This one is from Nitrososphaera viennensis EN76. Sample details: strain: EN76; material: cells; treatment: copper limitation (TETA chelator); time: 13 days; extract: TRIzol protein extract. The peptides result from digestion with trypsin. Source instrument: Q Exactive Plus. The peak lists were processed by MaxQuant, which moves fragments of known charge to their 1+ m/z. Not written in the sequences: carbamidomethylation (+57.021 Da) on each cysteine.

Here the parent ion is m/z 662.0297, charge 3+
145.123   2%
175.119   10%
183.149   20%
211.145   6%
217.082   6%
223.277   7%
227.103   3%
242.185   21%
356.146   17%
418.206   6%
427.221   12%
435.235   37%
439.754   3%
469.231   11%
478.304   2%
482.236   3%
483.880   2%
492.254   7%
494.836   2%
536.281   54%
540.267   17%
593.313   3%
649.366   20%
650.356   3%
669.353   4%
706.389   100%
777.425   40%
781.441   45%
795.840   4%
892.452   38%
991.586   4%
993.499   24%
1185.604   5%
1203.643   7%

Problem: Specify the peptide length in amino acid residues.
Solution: Residues: 18.

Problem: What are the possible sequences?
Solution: LKPEELAPLTDAGLTPYR
Certainty: 99%

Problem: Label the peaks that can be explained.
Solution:
y1 175.119
internal-PL-CO 183.149
internal-PL 211.145
internal-TD 217.082
internal-PE 227.103
b2 242.185
internal-PEE 356.146
y3-NH3 418.206
internal-PLTD 427.221
y3 435.235
b8++ 439.754
internal-PEEL 469.231
y4 536.281
internal-PEELA 540.267
y11-H2O++ 593.313
y5 649.366
y6 706.389
y7 777.425
b7 781.441
y8 892.452
b9 991.586
y9 993.499
y11 1203.643

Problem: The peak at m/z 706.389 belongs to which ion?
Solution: Peak m/z 706.389 -> y6: the last 6 residues (GLTPYR), charge 1+.

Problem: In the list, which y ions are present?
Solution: y1, y3, y4, y5, y6, y7, y8, y9 and y11.

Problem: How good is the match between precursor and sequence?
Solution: Theory gives m/z 662.0298; the error is then -0.2 ppm.